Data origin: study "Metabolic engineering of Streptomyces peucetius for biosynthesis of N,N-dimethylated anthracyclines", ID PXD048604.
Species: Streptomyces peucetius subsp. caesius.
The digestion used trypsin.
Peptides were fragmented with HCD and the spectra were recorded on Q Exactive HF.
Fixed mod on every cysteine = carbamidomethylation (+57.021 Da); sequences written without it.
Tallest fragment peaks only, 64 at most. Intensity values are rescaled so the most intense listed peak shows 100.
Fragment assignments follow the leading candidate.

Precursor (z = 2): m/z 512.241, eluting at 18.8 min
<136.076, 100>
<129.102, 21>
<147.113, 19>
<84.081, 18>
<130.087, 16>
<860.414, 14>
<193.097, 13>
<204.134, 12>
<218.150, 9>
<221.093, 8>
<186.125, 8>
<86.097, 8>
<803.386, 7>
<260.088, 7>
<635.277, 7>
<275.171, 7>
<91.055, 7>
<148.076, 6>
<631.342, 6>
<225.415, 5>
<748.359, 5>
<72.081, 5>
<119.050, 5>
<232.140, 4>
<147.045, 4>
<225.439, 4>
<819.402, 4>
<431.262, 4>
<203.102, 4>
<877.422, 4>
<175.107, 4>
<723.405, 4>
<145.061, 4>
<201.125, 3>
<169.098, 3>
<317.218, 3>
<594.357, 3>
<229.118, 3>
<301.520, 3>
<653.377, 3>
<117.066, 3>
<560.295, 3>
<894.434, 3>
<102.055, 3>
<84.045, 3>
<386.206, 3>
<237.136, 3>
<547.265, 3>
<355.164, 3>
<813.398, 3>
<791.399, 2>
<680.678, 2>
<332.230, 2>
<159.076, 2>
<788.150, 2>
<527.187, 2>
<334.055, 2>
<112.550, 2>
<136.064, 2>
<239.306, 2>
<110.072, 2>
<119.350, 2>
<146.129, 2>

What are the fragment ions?
- 72.081: imm(V)
- 84.045: imm(E-H2O)
- 84.081: imm(K-NH3)
- 102.055: imm(E)
- 129.102: y1-H2O
- 130.087: y1-NH3
- 136.076: imm(Y)
- 147.113: y1
- 193.097: a2
- 201.125: y2-NH3
- 218.150: y2
- 221.093: b2
- 317.218: y3
- 431.262: y4
- 631.342: y6
- 803.386: y8
- 860.414: y9

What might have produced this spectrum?
YGGDAENVAK, probability 99%

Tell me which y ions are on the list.
y1, y2, y3, y4, y6, y8 and y9.

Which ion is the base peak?
Ion imm(Y) is the peak at m/z 136.076: the immonium ion of tyrosine.

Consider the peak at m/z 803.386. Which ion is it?
That peak, m/z 803.386, is y8: the last 8 residues (GDAENVAK), charge 1+.